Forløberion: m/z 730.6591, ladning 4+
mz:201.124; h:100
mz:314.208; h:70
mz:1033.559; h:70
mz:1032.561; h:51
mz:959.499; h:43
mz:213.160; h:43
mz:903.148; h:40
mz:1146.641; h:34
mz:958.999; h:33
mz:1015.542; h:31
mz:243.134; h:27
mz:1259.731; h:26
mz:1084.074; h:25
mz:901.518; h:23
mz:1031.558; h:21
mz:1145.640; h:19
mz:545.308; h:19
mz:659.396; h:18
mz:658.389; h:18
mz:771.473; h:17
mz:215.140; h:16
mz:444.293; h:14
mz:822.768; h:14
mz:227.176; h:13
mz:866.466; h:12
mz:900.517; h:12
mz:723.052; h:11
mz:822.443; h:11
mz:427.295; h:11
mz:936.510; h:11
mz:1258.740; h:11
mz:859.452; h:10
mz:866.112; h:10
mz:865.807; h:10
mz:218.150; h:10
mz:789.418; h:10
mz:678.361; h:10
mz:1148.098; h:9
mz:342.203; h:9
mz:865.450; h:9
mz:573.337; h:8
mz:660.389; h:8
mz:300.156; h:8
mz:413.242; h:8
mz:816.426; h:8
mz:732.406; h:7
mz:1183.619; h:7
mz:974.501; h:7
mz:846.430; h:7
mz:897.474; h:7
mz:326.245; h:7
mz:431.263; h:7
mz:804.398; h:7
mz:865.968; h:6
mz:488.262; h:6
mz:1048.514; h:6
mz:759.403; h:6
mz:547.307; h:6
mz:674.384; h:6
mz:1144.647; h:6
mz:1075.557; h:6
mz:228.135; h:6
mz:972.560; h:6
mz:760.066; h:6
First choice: LVLEVAQHLGENVVRTIAMDGTEGLVR (99%)
PTMs: none; Elemental formula: C126H215N37O40S; Theoretical neutral mass: 2918.5648 Da; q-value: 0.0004; Observed mass: 2918.607 Da
Ions assigned:
ion	m/z
y4	444.293
y5	573.337
y6	674.384
y8	846.430
y10	1048.514
y16^2	865.968
y18^2	958.999
y19^2	1015.542
y20^2	1084.074
y20^3	723.052
y21^2	1148.098
y22^2	1183.619
y22^3	789.418
y23^3	822.443
y24^3	865.450
y25^3	903.148
b2	213.160
b3	326.245
y20-NH3^2	1075.557
int EVA	300.156
int VLE	342.203
int LEVA	413.242
y16^2 iso1	866.466
y18^2 iso1	959.499
Apparently also in the isolation window: TVLIMELINNVAK [z=2] - b2 201.124, y2 218.150, b3 314.208, b4 427.295, y4 431.263, y5 545.308, y6 658.389, y7 771.473, y8 900.517, y9 1031.558, y10 1144.647

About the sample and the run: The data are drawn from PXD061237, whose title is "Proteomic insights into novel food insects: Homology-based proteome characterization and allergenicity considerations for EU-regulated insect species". The sample: material: dried whole insect powder. Digest: trypsin. Analysis was carried out on Q Exactive HF.